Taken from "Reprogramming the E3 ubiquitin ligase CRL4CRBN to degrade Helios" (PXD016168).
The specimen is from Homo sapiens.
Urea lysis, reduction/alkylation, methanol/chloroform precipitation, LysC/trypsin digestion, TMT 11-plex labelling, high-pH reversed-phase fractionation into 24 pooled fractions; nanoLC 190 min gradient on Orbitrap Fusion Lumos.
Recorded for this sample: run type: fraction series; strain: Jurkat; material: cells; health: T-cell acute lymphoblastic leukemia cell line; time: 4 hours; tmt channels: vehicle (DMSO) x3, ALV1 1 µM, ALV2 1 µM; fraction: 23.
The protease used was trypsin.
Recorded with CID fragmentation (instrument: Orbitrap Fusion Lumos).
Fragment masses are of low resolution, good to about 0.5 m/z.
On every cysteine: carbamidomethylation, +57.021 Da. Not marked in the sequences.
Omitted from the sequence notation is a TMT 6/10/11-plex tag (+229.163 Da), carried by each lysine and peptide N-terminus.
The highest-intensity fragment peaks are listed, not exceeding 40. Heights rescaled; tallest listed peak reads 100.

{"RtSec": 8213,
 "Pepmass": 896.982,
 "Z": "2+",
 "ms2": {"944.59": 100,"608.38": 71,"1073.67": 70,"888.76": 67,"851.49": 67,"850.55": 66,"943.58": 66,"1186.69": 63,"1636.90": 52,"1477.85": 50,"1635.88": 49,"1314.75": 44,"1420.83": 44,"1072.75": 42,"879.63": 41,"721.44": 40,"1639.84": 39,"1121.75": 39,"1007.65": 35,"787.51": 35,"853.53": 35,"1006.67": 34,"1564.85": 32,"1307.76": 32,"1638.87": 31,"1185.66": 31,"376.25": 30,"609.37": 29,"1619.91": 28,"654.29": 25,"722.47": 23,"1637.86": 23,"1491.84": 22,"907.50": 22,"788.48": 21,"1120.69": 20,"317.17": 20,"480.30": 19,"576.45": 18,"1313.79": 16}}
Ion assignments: y6 787.51, y8 +GV 943.58, y9 +E 1072.75, y10 +L 1185.66, y11 +Q 1313.79, b1 +S 317.17, b2 +Y 480.30, b3 +Q 608.38, b4 +L 721.44, b5 +E 850.55, b6 +G 907.50, b7 +V 1006.67, b8 +N 1120.69, b3 M+1 609.37, b4 M+1 722.47, y6 M+1 788.48
Candidate: SYQLEGVNWLAQR (prob. 99%)
Matched intensity: 35%
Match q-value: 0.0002
From protein: Chromodomain-helicase-DNA-binding protein 1-like (CHD1L, Q86WJ1)
Location: 48-60
Species: Homo sapiens
Order not shown by the fragments: W9-R13